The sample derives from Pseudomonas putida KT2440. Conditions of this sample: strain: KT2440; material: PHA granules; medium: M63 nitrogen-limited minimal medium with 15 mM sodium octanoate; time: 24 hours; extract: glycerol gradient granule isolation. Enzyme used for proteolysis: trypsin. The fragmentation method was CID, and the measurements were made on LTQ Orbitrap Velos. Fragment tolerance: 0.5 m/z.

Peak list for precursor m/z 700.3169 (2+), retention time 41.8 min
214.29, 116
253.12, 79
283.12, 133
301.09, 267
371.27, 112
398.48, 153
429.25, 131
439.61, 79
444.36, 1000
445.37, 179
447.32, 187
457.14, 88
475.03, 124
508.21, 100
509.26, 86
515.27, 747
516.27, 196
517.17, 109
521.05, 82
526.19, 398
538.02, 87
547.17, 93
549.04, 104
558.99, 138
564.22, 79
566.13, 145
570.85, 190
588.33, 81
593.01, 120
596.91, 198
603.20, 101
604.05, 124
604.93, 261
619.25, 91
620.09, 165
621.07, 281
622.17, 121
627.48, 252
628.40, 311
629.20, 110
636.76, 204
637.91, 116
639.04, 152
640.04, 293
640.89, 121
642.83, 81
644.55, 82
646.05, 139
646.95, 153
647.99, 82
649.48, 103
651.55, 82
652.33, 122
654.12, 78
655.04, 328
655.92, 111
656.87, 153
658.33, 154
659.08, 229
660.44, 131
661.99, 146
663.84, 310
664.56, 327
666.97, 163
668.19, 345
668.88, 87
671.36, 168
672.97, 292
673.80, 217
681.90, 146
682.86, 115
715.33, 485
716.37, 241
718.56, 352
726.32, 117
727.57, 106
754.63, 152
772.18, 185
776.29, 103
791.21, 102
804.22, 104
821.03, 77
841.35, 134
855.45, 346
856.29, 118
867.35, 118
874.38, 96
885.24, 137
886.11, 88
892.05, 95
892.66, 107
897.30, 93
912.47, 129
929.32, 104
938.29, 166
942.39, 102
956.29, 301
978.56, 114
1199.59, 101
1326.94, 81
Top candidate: M[Oxidation]AGM[Oxidation]DFSIAPATR
Estimated confidence: probable, 90%
Not ruled out: none
Calculated monoisotopic mass: 1398.6272 Da
Explained intensity: 25%
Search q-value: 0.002
Labelled peaks: 444.36 = y4+ | 445.37 = y4+ isotope | 515.27 = y5+ | 516.27 = y5+ isotope | 538.02 = b5+ | 628.40 = y6+ | 629.20 = y6+ isotope | 715.33 = y7+ | 716.37 = y7+ isotope | 772.18 = b7+ | 867.35 = b8-H2O+ | 885.24 = b8+ | 886.11 = b8+ isotope | 938.29 = b9-H2O+ | 956.29 = b9+